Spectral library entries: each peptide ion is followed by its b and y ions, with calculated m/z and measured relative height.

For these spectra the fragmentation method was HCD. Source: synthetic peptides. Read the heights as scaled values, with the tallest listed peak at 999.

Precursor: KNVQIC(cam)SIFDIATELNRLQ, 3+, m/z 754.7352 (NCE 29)
147.08 999 y1
260.16 208 y2
342.21 42 b3
416.26 125 y3
437.24 42 y7(2+)
470.27 69 b4
472.26 55 b8(2+)
530.30 236 y4
583.36 194 b5
603.30 333 b10(2+)
643.39 389 y5
659.84 83 b11(2+)
660.35 69 y11(2+)
695.36 42 b12(2+)
743.39 139 b6
760.41 55 y13(2+)
772.43 236 y6
830.42 139 b7
873.48 472 y7
943.50 264 b8
944.52 472 y8
1002.02 194 b17(2+)
1057.60 97 y9
1058.56 208 b18(2+)
1172.63 69 y10
1205.60 389 b10
1318.68 69 b11

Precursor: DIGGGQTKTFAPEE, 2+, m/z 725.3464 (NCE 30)
148.06 50 y1
229.12 90 b2
277.10 60 y2
286.14 30 b3
343.16 20 b4
374.16 999 y3
400.18 20 b5
445.19 100 y4
528.24 30 b6
611.29 20 y12(2+)
629.29 40 b7
757.38 20 b8
821.40 20 y7
858.43 30 b9
922.45 30 y8
1005.50 40 b10
1076.54 180 b11
1107.53 10 y10
1164.55 10 y11
1221.57 60 y12

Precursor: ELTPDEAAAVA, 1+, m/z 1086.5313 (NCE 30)
189.12 88 y2
243.13 176 b2
344.18 406 b3
685.30 209 b6
743.36 428 y8
756.34 582 b7
827.38 790 b8
898.42 999 b9
997.48 274 b10

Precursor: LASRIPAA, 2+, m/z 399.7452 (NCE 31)
185.13 140 b2
258.14 260 y3
371.23 70 y4
428.26 340 b4
541.35 260 b5
614.36 939 y6
685.40 999 y7
709.44 100 b7

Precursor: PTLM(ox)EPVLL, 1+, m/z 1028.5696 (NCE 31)
199.11 110 b2
245.19 120 y2
312.19 170 b3
441.31 310 y4
459.23 519 b4
588.27 999 b5
685.32 110 b6
784.39 300 b7
897.48 280 b8

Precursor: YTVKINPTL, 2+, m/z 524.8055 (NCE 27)
132.10 320 y1
233.15 120 y2
265.12 569 b2
330.20 370 y3
360.21 30 b6(2+)
364.19 30 b3
408.73 220 b7(2+)
444.25 110 y4
459.26 200 b8(2+)
492.28 50 b4
557.33 30 y5
605.37 130 b5
685.42 220 y6
719.41 999 b6
784.49 739 y7
816.46 50 b7
885.54 280 y8
917.51 160 b8

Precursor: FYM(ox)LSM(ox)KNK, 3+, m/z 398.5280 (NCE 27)
147.11 156 y1
261.16 144 y2
311.14 60 b2
312.16 72 y5(2+)
368.70 132 y6(2+)
389.25 84 y3
442.22 662 y7(2+)
458.17 96 b3
523.75 999 y8(2+)
536.29 84 y4
571.26 12 b4
623.32 325 y5
736.40 337 y6
883.44 24 y7

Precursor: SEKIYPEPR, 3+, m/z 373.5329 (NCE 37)
175.12 509 y1
217.08 60 b2
249.64 50 y4(2+)
272.17 999 y2
345.18 50 b3
401.21 60 y3
424.21 10 b7(2+)
458.26 170 b4
498.27 300 y4
621.32 60 b5
661.33 40 y5
774.41 20 y6

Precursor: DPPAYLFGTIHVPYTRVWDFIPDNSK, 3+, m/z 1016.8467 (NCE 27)
147.11 48 y1
213.09 365 b2
234.14 79 y2
310.14 270 b3
348.19 222 y3
381.18 444 b4
463.21 32 y4
544.24 333 b5
560.27 999 y5
561.27 206 y9(2+)
657.32 460 b6
673.35 63 y6
804.39 238 b7
820.42 238 y7
861.41 79 b8
869.43 507 y14(2+)
918.97 127 y15(2+)
935.45 32 y8
962.46 63 b9
987.50 206 y16(2+)
1044.04 95 y17(2+)
1057.55 127 b18(2+)
1075.55 32 b10
1094.56 79 y18(2+)
1115.06 63 b19(2+)
1121.53 16 y9
1123.07 428 y19(2+)
1196.61 476 y20(2+)
1212.60 63 b11
1245.14 127 b21(2+)
1253.15 301 y21(2+)
1293.66 32 b22(2+)
1311.67 127 b12
1334.68 222 y22(2+)
1351.18 48 b23(2+)
1370.20 111 y23(2+)
1418.73 397 y24(2+)
1737.86 159 y14
1836.93 16 y15